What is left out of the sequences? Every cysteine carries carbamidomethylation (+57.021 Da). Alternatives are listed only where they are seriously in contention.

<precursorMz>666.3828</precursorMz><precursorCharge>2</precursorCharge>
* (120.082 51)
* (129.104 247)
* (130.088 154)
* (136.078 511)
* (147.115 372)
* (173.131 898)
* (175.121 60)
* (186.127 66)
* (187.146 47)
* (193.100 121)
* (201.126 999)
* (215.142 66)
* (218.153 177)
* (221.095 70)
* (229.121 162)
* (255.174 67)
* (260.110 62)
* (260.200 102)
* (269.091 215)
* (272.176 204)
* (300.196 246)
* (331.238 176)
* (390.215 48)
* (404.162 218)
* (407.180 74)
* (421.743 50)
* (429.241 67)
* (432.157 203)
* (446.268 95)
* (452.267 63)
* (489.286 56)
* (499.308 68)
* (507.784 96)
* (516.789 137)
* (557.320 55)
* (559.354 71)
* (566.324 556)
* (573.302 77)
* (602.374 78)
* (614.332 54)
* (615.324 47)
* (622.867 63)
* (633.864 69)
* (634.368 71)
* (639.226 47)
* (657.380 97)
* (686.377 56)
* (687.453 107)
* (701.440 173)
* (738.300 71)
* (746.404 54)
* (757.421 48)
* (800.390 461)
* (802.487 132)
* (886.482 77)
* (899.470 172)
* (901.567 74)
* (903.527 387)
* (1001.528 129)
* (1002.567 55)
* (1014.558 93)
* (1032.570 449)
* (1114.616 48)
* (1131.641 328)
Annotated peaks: y1 +K 147.115; y2 +A 218.153; y3 +L 331.238; y4 +D 446.268; y5 +I 559.354; y6 +K 687.453; y8 +TD 903.527; y8(2+) 452.267; y9 +E 1032.570; y9(2+) 516.789; y10 +V 1131.641; y10(2+) 566.324; y11(2+) +L 622.867; b2 +SL 201.126; b3 +V 300.196; b4 +E 429.241; b9 1001.528; b10 +L 1114.616; y1-H2O 129.104; y1-NH3 130.088; y9-H2O 1014.558; y9-H2O(2+) 507.784; y10-H2O(2+) 557.320; a2 173.131; p-H2O(2+) 657.380; internal VE 229.121
Sequence: SLVETDKIDLAK (prob. 99%)
Calculated mass: 1330.7344 Da; Explained intensity: 60%; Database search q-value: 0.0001; Residues the ladder does not order: T5-D6

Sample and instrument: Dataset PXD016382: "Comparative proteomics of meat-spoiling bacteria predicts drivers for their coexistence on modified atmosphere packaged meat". The sample: material: bacterial cells; medium: meat simulation medium; time: exponential growth phase. Protease for the digest: trypsin. Run on Q Exactive HF-X, fragmented with HCD.